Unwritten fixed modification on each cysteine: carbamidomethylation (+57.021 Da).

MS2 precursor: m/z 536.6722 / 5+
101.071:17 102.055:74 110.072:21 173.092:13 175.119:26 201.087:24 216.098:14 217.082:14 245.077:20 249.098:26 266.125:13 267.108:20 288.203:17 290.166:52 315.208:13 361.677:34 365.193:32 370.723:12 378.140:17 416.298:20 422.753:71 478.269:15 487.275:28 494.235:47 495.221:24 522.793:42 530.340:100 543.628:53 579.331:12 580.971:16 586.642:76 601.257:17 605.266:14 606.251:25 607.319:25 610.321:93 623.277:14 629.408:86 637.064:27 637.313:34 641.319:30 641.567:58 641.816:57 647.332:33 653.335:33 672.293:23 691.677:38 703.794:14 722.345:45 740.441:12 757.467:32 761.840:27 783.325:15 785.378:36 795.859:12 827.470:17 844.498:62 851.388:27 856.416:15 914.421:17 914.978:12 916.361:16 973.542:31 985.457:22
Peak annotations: imm. Q 101.071, imm. E 102.055, imm. H 110.072, int. EA-CO 173.092, y1 175.119, int. EA 201.087, int. SQ 216.098, int. ES 217.082, int. DE 245.077, int. HE-H2O 249.098, int. QH 266.125, int. HE 267.108, y2 288.203, y5 2+ 315.208, b6 2+ 361.677, b3 365.193, y6-NH3 2+ 370.723, y3 416.298, y7 2+ 422.753, y8-H2O 2+ 478.269, y8 2+ 487.275, b4 494.235, int. HELD 495.221, y9 2+ 522.793, y4 530.340, y14 3+ 543.628, y10 2+ 579.331, y15 3+ 586.642, b5 607.319, y16 3+ 610.321, y5 629.408, y17 3+ 653.335, y18 3+ 691.677, b6 722.345, y6-NH3 740.441, y6 757.467, b13 2+ 761.840, y7-NH3 827.470, y7 844.498, b7 851.388, y16 2+ 914.978, y8 973.542
Best hit: VQHELDEAEERADIAESQVNKLR
ID confidence: very high, 99%
Explained intensity: 72%
Backbone bonds with an ion: 17 of 22
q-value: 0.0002
Measured neutral mass: 2678.325 Da
Order not fixed by the main ion series: V1-H3, E10-D13

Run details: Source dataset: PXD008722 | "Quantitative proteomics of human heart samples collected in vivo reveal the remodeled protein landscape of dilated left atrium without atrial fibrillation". The sample comes from Homo sapiens. Sample details: material: right atrium biopsy; clinical group: mitral valve regurgitation; fraction: 7. Digestion was done with trypsin. Precursors were fragmented using HCD; instrument: Q Exactive.